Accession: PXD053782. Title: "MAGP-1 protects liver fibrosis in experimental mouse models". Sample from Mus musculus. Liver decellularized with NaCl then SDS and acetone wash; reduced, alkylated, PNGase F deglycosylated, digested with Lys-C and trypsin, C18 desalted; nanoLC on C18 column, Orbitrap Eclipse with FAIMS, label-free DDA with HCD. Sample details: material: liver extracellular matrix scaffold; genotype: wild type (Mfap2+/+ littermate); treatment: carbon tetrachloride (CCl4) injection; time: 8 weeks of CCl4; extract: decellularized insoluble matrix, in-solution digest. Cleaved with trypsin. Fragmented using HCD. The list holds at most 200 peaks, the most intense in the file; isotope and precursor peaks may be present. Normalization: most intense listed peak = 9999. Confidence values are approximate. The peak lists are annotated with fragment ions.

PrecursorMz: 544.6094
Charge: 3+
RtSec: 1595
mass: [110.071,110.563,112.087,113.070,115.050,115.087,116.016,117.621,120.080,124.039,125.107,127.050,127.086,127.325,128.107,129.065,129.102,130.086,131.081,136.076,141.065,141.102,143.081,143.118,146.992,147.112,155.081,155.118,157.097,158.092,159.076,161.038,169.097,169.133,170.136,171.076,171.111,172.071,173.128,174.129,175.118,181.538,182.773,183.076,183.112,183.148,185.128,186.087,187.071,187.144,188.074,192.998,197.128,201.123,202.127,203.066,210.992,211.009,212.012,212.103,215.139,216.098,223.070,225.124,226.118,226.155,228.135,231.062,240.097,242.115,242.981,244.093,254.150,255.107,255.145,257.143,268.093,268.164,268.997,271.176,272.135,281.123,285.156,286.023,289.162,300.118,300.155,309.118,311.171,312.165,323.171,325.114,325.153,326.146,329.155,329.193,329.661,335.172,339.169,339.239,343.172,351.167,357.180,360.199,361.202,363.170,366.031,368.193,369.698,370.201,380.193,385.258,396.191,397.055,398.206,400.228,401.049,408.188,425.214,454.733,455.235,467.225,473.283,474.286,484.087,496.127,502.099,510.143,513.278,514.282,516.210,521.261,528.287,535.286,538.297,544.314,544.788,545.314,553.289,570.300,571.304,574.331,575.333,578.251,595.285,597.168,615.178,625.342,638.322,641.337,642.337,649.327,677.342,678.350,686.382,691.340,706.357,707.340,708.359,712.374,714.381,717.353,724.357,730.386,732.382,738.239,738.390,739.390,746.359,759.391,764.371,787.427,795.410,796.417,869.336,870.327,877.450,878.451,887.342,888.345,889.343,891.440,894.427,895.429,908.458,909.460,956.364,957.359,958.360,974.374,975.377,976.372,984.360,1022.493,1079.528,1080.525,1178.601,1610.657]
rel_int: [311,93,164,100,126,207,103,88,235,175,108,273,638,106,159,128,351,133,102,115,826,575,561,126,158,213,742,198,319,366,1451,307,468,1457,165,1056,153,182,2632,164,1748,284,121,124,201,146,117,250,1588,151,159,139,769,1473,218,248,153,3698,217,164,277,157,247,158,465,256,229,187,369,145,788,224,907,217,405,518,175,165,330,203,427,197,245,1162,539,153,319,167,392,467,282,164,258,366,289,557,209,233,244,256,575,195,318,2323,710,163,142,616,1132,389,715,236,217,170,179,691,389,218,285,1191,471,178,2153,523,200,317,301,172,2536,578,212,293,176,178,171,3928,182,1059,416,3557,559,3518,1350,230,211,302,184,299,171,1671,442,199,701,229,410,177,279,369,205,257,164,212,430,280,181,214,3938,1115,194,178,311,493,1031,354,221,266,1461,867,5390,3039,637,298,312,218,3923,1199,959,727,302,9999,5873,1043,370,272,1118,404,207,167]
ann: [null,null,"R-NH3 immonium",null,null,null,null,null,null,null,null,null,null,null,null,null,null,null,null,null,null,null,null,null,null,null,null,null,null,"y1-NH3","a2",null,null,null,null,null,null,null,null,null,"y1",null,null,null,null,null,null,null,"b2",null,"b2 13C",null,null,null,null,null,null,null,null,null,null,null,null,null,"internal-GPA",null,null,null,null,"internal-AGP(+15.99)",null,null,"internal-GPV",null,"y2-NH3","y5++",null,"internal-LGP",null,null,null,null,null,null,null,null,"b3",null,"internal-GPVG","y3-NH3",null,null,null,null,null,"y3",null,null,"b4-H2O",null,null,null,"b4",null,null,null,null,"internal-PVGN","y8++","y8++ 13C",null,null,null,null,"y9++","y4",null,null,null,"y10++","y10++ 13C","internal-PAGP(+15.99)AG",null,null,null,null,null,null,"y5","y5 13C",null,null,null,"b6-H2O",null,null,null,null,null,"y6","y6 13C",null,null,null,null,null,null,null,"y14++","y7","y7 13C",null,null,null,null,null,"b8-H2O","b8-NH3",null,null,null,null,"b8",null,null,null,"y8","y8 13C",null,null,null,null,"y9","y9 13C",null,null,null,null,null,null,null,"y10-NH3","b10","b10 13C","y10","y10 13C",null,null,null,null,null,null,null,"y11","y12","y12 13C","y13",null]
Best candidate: GELGPVGNP(+15.99)GPAGP(+15.99)AGPR [90%]
Mods: oxidation on P9 and oxidation on P14
Molecular formula: C69H110N22O24
Precursor mass error: +0.0 ppm
Backbone bonds with an ion: 15 of 17
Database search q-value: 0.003
Source protein: Collagen alpha-2(I) chain (Col1a2, Q01149)
Residues: 271-288
Protein's organism: Mus musculus
Measured neutral mass: 1630.806 Da
Order taken from the database: G1-E2, G16-P17